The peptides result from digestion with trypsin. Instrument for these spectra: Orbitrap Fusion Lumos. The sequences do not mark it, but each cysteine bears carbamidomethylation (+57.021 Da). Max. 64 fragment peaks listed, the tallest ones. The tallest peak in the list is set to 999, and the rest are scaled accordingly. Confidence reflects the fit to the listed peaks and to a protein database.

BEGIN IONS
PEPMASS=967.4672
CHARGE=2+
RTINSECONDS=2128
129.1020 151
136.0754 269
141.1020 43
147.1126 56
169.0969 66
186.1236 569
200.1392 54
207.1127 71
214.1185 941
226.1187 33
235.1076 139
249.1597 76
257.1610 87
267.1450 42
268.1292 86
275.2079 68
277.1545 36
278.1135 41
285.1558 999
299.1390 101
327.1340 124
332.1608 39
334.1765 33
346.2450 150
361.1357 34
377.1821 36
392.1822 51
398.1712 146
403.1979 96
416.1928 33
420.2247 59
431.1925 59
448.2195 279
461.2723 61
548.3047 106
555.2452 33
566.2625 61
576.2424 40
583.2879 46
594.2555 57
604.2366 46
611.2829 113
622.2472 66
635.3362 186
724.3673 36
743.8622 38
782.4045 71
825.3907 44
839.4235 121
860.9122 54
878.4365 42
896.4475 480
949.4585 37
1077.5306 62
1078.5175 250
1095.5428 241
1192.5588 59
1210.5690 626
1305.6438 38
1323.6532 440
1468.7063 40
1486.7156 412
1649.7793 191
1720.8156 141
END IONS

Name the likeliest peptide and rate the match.
NVAYYIDQAGGFSSDAKK
P(correct): 99%

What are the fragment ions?
147.1126 = y1+, 275.2079 = y2+, 346.2450 = y3+, 461.2723 = y4+, 548.3047 = y5+, 635.3362 = y6+, 782.4045 = y7+, 839.4235 = y8+, 896.4475 = y9+, 1095.5428 = y11+, 1210.5690 = y12+, 1323.6532 = y13+, 1486.7156 = y14+, 743.8622 = y14++, 1649.7793 = y15+, 825.3907 = y15++, 1720.8156 = y16+, 860.9122 = y16++, 214.1185 = b2+, 285.1558 = b3+, 448.2195 = b4+, 611.2829 = b5+, 724.3673 = b6+, 129.1020 = y1-H2O+, 878.4365 = y9-H2O+, 1077.5306 = y11-H2O+, 1078.5175 = y11-NH3+, 1192.5588 = y12-H2O+, 1305.6438 = y13-H2O+, 1468.7063 = y14-H2O+, 267.1450 = b3-H2O+, 268.1292 = b3-NH3+, 431.1925 = b4-NH3+, 594.2555 = b5-NH3+, 186.1236 = a2+, 257.1610 = a3+, 420.2247 = a4+, 583.2879 = a5+, 200.1392 = int. AK, 207.1127 = int. AY-CO, 235.1076 = int. AY, 249.1597 = int. YI-CO, 277.1545 = int. YI, 299.1390 = int. YY-CO, 327.1340 = int. YY, 334.1765 = int. VAY, 361.1357 = int. SSDA, 392.1822 = int. YID, 398.1712 = int. AYY, 555.2452 = int. YYID, 136.0754 = Y immonium

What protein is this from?
Polysaccharide biosynthesis/export protein (PIOMA14_I_0091, A0A0S3UGE9), residues 796 to 813 (shared; other genes: 12).

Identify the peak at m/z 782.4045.
What appears at m/z 782.4045 is y7+, namely the last 7 residues (FSSDAKK), charge 1+.